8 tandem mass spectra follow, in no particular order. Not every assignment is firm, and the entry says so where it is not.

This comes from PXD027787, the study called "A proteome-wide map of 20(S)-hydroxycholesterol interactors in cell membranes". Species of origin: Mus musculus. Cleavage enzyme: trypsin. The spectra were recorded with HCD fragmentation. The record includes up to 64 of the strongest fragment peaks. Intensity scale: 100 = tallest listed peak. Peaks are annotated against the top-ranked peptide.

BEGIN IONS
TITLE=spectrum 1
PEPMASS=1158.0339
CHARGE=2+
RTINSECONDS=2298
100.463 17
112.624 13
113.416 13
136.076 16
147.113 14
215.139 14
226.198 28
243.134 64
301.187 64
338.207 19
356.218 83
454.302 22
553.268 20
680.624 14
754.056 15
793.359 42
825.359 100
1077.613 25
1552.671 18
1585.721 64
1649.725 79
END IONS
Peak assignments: 147.113 (y1); 301.187 (y3); 1552.671 (y15); 1649.725 (y16); 825.359 (y16(2+)); 243.134 (b2); 356.218 (b3); 1585.721 (y16-64); 793.359 (y16-64(2+)); 338.207 (b3-18); 215.139 (a2); 136.076 (imm Y)
Assignment: ELLFYPPSM(+15.99)EATVSGESC(+57.02)PGK
Reliability: high, 90%
Order not fixed by the main ion series: E1-L2, F4-Y5, P7-C18, P19-G20

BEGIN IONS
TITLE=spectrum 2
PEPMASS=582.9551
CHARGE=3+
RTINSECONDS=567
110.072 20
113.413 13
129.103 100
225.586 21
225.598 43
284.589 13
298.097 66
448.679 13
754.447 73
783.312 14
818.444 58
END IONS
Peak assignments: 818.444 (y7); 298.097 (b2); 129.103 (y1-18); 754.447 (y7-64); 783.312 (b7-18); 110.072 (imm H)
Assignment: C(+57.02)HTVESSKPNSLM(+15.99)LK
Reliability: low, 60%

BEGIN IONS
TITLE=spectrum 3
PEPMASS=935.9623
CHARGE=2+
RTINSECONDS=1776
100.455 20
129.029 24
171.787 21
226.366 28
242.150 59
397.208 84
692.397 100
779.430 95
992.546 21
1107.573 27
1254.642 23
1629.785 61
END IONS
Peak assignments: 397.208 (y3); 692.397 (y6); 779.430 (y7); 992.546 (y9); 1107.573 (y10); 1254.642 (y11); 1629.785 (y15); 242.150 (b2)
Assignment: IQSSNSFDNVSPVVSYK
Reliability: high, 90%
Order not fixed by the main ion series: I1-Q2, S3-S6, N9-V10, P12-V14, S15-K17

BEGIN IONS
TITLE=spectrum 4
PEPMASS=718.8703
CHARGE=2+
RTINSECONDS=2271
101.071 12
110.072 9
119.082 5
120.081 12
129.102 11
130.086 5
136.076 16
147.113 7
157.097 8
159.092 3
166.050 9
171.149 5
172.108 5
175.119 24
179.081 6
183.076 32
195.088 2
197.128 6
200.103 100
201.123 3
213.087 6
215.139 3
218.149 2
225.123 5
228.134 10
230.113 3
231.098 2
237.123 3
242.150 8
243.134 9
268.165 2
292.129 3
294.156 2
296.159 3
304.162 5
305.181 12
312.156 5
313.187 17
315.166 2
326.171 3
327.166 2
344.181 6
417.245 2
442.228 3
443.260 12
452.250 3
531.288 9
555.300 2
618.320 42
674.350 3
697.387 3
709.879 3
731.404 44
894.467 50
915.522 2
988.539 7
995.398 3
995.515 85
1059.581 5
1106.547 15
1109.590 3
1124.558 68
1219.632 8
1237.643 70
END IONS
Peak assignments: 175.119 (y1); 304.162 (y2); 417.245 (y3); 531.288 (y4); 618.320 (y5); 731.404 (y6); 894.467 (y7); 995.515 (y8); 1124.558 (y9); 1237.643 (y10); 200.103 (b2); 313.187 (b3); 442.228 (b4); 1106.547 (y9-18); 1219.632 (y10-18); 674.350 (y11-18(2+)); 183.076 (b2-17); 296.159 (b3-17); 172.108 (a2); 201.123 (int IS); 213.087 (int ET-18); 215.139 (int LE-28); 225.123 (int LE-18); 228.134 (int NL); 231.098 (int ET); 242.150 (int QL); 243.134 (int LE); 315.166 (int ISN); 326.171 (int LET-18); 344.181 (int LET); 101.071 (imm Q); 136.076 (imm Y)
Assignment: AQLETYISNLER
Reliability: very high, 99%
Order not fixed by the main ion series: A1-Q2

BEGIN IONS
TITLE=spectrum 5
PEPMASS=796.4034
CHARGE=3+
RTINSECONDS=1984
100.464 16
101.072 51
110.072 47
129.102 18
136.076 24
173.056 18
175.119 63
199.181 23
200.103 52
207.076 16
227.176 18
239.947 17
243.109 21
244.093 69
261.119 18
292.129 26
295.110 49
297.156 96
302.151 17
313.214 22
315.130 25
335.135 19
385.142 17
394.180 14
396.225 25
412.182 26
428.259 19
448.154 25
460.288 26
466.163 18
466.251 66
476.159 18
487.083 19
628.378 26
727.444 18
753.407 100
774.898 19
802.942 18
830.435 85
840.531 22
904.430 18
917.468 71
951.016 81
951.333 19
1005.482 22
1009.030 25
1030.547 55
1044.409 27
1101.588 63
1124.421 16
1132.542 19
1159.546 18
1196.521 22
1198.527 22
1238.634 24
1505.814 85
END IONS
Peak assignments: 175.119 (y1); 460.288 (y4); 830.435 (y8); 917.468 (y9); 1030.547 (y10); 1101.588 (y11); 1505.814 (y15); 753.407 (y15(2+)); 802.942 (y16(2+)); 951.016 (y19(2+)); 173.056 (b2); 244.093 (b3); 200.103 (int AQ); 297.156 (int PAQ); 315.130 (int DAQ); 396.225 (int PAQV); 412.182 (int AQDP); 101.072 (imm Q); 110.072 (imm H)
Assignment: GDAQDPAQVPGLHALSPASDATLR
Reliability: very high, 99%
Order not fixed by the main ion series: G1-D2, Q4-D5, P6-Q8, P10-H13, P17-D20, A21-L23

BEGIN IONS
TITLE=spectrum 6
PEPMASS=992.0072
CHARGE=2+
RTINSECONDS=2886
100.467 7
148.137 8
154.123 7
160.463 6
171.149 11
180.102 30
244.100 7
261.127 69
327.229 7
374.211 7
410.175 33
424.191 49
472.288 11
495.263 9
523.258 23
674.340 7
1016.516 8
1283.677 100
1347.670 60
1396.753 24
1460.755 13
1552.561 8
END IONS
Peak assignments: 472.288 (y4); 1016.516 (y10); 1347.670 (y13); 674.340 (y13(2+)); 1460.755 (y14); 261.127 (b2); 424.191 (b3); 523.258 (b4); 1283.677 (y13-64); 1396.753 (y14-64); 495.263 (a4); 410.175 (int M(+15.99)YV)
Assignment: IM(+15.99)YVLPFSM(+15.99)GPVGSPLSR
Reliability: high, 90%
Order not fixed by the main ion series: I1-M2, P6-S8, M9-S14, P15-R18

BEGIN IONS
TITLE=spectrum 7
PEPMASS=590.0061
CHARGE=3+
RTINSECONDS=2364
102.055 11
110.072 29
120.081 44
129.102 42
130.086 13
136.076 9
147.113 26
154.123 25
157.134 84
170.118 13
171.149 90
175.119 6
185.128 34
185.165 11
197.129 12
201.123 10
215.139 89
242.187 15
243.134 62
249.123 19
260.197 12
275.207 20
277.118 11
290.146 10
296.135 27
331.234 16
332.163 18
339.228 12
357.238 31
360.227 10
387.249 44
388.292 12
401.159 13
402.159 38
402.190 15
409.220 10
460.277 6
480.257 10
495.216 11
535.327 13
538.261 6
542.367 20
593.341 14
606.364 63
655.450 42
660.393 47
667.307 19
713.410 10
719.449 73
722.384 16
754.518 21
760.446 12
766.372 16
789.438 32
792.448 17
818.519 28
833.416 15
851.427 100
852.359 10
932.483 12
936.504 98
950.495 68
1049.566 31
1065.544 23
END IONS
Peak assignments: 147.113 (y1); 260.197 (y2); 331.234 (y3); 606.364 (y5); 719.449 (y6); 360.227 (y6(2+)); 818.519 (y7); 760.446 (y14(2+)); 249.123 (b2); 950.495 (b9); 1049.566 (b10); 129.102 (y1-18); 130.086 (y1-17); 242.187 (y2-18); 932.483 (b9-18); 102.055 (imm E); 120.081 (imm F)
Assignment: TFASGKTEKVIFQALK
Reliability: high, 90%
Order not fixed by the main ion series: T1-F2, A3-K9, F12-Q13

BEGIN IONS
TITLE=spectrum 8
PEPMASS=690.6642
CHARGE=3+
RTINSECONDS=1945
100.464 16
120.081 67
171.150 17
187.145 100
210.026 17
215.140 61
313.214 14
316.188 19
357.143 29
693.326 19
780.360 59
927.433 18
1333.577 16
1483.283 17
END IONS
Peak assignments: 693.326 (y6); 780.360 (y7); 927.433 (y8); 215.140 (b2); 316.188 (b3); 187.145 (a2); 357.143 (int PSGD); 120.081 (imm F)
Assignment: TLTPSGDLQETFSGM(+15.99)DQVK
Reliability: high, 90%
Order not fixed by the main ion series: T1-L2, P4-T11, G14-K19